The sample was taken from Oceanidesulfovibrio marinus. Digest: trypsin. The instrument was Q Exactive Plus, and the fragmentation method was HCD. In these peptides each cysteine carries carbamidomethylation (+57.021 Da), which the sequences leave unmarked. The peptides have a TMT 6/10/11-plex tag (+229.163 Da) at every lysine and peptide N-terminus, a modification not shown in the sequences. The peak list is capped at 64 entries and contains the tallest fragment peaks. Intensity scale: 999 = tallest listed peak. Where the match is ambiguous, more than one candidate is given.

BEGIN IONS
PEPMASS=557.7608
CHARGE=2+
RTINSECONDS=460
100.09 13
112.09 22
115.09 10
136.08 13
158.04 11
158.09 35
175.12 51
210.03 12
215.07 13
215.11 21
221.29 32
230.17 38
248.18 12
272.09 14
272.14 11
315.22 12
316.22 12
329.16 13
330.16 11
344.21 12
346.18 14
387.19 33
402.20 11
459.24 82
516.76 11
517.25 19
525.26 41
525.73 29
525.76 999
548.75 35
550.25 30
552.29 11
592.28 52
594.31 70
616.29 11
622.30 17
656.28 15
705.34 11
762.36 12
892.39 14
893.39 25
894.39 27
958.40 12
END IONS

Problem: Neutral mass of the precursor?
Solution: Mass (neutral) 1113.507 Da, computed as (m/z − 1.00728) × 2.

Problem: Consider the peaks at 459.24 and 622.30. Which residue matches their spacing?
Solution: Between the peaks lies a gap of 163.06, matching tyrosine (Y), for which the residue mass is 163.06.

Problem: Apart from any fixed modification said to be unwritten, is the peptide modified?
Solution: Yes. To report: oxidation on M4.

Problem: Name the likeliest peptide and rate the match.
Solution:
  NDYM(ox)GGGR - confident, 99%

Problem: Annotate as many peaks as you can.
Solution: {"175.12": "y1+", "346.18": "y4+", "656.28": "y6+", "344.21": "b1+", "459.24": "b2+", "622.30": "b3+", "158.09": "y1-NH3+", "215.11": "y2-NH3+", "272.14": "y3-NH3+", "329.16": "y4-NH3+", "592.28": "y6-CH4SO+", "705.34": "b4-CH4SO+", "762.36": "b5-CH4SO+", "316.22": "a1+", "594.31": "a3+", "525.76": "precursor-CH4SO++", "548.75": "precursor-H2O++", "112.09": "R-NH3 immonium", "136.08": "Y immonium", "230.17": "whole tag"}

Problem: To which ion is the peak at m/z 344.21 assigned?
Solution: The identity of the m/z 344.21 peak is b1+: the first residue (N), charge 1+.

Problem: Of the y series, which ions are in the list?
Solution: y1, y4 and y6.

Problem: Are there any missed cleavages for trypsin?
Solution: Zero missed sites.